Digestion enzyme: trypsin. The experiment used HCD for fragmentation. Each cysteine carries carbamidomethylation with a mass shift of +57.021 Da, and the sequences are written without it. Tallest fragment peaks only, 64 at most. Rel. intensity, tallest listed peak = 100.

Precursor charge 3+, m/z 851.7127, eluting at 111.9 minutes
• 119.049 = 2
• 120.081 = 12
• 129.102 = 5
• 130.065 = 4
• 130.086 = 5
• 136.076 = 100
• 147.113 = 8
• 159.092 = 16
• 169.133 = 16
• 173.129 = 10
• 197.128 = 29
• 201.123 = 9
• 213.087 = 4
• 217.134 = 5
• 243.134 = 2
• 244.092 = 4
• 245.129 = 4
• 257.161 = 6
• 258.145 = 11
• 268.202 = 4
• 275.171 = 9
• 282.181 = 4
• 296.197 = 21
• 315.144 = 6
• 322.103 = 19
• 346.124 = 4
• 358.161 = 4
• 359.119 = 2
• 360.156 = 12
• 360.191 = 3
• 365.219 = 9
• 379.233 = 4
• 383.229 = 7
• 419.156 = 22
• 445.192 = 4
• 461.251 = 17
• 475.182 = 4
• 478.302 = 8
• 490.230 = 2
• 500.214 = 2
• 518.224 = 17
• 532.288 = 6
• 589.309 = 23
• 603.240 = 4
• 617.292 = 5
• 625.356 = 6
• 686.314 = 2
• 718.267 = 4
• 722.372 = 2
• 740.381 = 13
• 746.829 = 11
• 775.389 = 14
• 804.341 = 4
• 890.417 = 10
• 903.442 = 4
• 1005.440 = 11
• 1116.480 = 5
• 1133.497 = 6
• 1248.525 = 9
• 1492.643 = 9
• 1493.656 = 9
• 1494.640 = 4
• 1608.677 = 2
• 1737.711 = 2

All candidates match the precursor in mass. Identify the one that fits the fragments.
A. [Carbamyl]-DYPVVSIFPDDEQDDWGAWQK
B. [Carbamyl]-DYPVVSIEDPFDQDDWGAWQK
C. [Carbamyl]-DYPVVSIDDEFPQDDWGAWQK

Option: B; peptide: [Carbamyl]-DYPVVSIEDPFDQDDWGAWQK.

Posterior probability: 99%
Peaks accounted for: y1 147.113 | y2 275.171 | y3 461.251 | y4 532.288 | y5 589.309 | y6 775.389 | y7 890.417 | y8 1005.440 | y9 1133.497 | y10 1248.525 | y12 1492.643 | y12^2 746.829 | y13^2 804.341 | b2 322.103 | b3 419.156 | b4 518.224 | b5 617.292 | y1-H2O 129.102 | y1-NH3 130.086 | y2-H2O 257.161 | y2-NH3 258.145 | y9-NH3 1116.480 | b4-H2O 500.214 | b6-H2O 686.314 | a4 490.230 | internal PV-CO 169.133 | internal SI-CO 173.129 | internal PV 197.128 | internal SI 201.123 | internal DP 213.087 | internal PF-CO 217.134 | internal IE 243.134 | internal DQ 244.092 | internal PF 245.129 | internal PVV 296.197 | internal WQ 315.144 | internal IED 358.161 | internal DQD 359.119 | internal DPF 360.156 | internal YPV 360.191 | internal PVVS 383.229 | internal SIED 445.192 | internal DPFD 475.182 | internal PFDQD 603.240 | internal PVVSIE 625.356 | internal PFDQDD 718.267 | immonium F 120.081 | immonium Y 136.076 | immonium W 159.092 | y12+i 1493.656